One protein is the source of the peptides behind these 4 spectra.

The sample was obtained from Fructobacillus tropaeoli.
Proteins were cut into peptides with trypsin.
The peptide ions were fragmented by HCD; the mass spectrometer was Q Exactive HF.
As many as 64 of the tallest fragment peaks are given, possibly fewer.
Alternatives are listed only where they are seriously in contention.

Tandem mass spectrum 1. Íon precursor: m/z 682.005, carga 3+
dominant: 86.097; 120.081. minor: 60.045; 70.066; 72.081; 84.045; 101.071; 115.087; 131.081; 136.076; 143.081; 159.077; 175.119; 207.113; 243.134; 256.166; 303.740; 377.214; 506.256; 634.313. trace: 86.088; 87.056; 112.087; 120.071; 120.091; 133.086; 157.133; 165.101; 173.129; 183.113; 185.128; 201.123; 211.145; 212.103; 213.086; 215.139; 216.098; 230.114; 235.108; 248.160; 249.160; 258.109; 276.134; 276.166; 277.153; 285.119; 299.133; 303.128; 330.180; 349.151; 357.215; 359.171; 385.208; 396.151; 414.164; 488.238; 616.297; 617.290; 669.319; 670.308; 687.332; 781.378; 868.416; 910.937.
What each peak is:
mz,ion
86.097,Imm-L/I
120.081,Imm-F
143.081,b2
115.087,a2
634.313,y5
506.256,y4
207.113,int SF-CO
101.071,Imm-Q
256.166,b3
60.045,Imm-S
377.214,y3
159.077,int SA
175.119,y1
243.134,int LE
131.081,int SA-CO
84.045,Imm-E-H2O
183.113,int LS-H2O
276.166,y2
781.378,y6
87.056,Imm-N
385.208,b4
687.332,b7
235.108,int SF
349.151,int NSF
617.290,y5-NH3
215.139,int LE-CO
276.134,int FQ
868.416,y7
157.133,int AL-CO
185.128,int AL
230.114,int SAA
201.123,int LS
303.128,int TNS
212.103,int SAA-H2O
216.098,int TN
669.319,b7-H2O
357.215,a4
285.119,int TNS-H2O
670.308,b7-NH3
112.087,Imm-R-NH3
258.109,int QE
173.129,int LS-CO
Interpretation: AALETNSFLSAASFQETTR - 0.99

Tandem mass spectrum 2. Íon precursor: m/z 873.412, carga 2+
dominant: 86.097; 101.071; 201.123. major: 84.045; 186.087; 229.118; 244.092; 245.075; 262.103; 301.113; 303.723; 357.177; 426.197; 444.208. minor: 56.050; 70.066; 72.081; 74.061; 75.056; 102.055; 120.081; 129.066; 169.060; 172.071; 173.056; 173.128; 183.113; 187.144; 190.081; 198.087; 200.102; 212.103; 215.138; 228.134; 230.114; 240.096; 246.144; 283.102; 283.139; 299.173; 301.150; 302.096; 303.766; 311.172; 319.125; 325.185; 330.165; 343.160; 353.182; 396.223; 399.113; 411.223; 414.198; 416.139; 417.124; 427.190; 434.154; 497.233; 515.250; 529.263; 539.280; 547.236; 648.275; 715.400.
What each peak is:
mz,ion
86.097,Imm-L/I
101.071,Imm-Q
201.123,a2
426.197,b4-H2O
186.087,int GQ
357.177,b3
444.208,b4
229.118,b2
245.075,y2-NH3
301.113,y3-H2O
244.092,y2-H2O
84.045,Imm-Q-NH3
262.103,y2
417.124,y4-NH3
539.280,b5-H2O
173.056,int DG
72.081,Imm-V
302.096,y3-NH3
434.154,y4
187.144,int TI-CO
301.150,int AQT
319.125,y3
215.138,int TI
283.139,int AQT-H2O
343.160,int DQV
200.102,int AQ
414.198,int DQVA
228.134,int QV
547.236,y5
648.275,y6
230.114,int QT
74.061,Imm-T
212.103,int QT-H2O
330.165,int TID
299.173,int QVA
416.139,y4-H2O
Interpretation: DIQSLDQVAQTIDGQD - 0.99

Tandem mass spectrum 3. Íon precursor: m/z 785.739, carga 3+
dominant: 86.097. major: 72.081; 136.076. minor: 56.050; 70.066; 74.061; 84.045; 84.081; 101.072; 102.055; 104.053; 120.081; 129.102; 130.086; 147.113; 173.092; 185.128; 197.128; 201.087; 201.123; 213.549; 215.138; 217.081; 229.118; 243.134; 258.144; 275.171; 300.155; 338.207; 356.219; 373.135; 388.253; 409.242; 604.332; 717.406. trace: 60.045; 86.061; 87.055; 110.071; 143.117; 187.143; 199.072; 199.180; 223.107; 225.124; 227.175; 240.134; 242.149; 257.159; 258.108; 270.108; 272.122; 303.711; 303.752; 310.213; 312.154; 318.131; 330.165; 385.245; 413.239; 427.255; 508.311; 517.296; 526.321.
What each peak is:
mz,ion
86.097,Imm-L/I
136.076,Imm-Y
72.081,Imm-V
215.138,a2
243.134,b2
338.207,b3-H2O
147.113,y1
104.053,Imm-M
84.045,Imm-E-H2O
102.055,a1
129.102,y1-H2O
604.332,y5
409.242,b4-H2O
201.087,int AE
101.072,Imm-Q
173.092,int TA
74.061,y1 2+
275.171,y2
84.081,Imm-K-NH3
356.219,b3
217.081,int TD
258.144,y2-NH3
717.406,y6
185.128,int LA
388.253,y3
130.086,y1-NH3
201.123,int VT
427.255,b4
225.124,b2-H2O
199.180,int LL-CO
517.296,y4
242.149,int IQ
227.175,int LL
257.159,y2-H2O
318.131,int TDT
508.311,b5-H2O
526.321,b5
385.245,int LAVT
330.165,int DTL
312.154,int DTL-H2O
199.072,int TD-H2O
60.045,Imm-S
Interpretation: ELLAVTDTLTAESYMLSEIQK - 0.99

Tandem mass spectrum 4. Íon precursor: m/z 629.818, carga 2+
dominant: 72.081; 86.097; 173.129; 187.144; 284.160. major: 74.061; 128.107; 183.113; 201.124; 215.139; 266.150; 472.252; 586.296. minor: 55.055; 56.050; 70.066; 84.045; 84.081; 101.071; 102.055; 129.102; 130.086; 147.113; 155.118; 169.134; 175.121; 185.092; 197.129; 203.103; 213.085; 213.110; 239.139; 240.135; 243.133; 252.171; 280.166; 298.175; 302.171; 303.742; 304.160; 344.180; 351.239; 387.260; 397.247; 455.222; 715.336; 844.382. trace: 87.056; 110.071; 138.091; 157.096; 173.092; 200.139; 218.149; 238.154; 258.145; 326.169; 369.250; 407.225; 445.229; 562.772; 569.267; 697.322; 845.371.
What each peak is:
mz,ion
187.144,int TI-CO
72.081,Imm-V
284.160,b3-H2O
86.097,Imm-L/I
173.129,a2
183.113,b2-H2O
472.252,y4
201.124,b2
586.296,y5
74.061,Imm-T
215.139,int TI
175.121,y1
715.336,y6
844.382,y7
84.045,Imm-E-H2O
185.092,int TT-H2O
197.129,int TI-H2O
203.103,int TT
70.066,Imm-P
243.133,int IE
397.247,b4-H2O
455.222,y4-NH3
302.171,b3
102.055,Imm-E
304.160,y2
344.180,int TIE
87.056,Imm-N
326.169,int TIE-H2O
569.267,y5-NH3
697.322,y6-H2O
445.229,int TTIE
Interpretation: VTTIEENPAER - 0.99

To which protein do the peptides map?
DNA-directed RNA polymerase subunit beta' (rpoC, A0A3F3H2A3).

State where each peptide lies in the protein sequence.
VTTIEENPAER (980-990), ELLAVTDTLTAESYMLSEIQK (1036-1056), AALETNSFLSAASFQETTR (1129-1147), DIQSLDQVAQTIDGQD (1202-1217).

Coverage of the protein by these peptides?
67 of the 1217 residues, or 6%.